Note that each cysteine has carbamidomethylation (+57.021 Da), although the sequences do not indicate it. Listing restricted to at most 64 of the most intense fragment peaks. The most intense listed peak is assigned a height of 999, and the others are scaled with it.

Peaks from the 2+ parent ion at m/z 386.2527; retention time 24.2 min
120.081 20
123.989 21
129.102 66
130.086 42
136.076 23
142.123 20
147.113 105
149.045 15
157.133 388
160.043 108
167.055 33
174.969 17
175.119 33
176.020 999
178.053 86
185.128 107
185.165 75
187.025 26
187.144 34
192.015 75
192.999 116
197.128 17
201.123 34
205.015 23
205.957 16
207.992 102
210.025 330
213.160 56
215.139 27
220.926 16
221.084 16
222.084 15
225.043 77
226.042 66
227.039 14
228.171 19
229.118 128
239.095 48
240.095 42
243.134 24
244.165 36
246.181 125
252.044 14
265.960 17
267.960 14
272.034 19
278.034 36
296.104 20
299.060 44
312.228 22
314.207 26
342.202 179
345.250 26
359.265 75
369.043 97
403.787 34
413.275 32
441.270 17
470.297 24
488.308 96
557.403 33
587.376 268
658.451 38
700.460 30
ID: ALEVLVK
Chance of being right: 55%
Lower-ranked matches: LLGEIVK, 35%; ALVELVK, 10%
What each peak is under the best match:
m/z 147.113: y(1)
m/z 246.181: y(2)
m/z 359.265: y(3)
m/z 587.376: y(5)
m/z 700.460: y(6)
m/z 185.128: b(2)
m/z 129.102: y(1)-H2O
m/z 130.086: y(1)-NH3
m/z 228.171: y(2)-H2O
m/z 157.133: a(2)
m/z 312.228: int(VLV)
m/z 342.202: int(LEV)
m/z 441.270: int(EVLV)

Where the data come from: The sample derives from Homo sapiens. The sample: material: oocyte (single cell); time: metaphase II; treatment: in vitro maturation. The digesting enzyme was trypsin. Instrument: Q Exactive HF, HCD.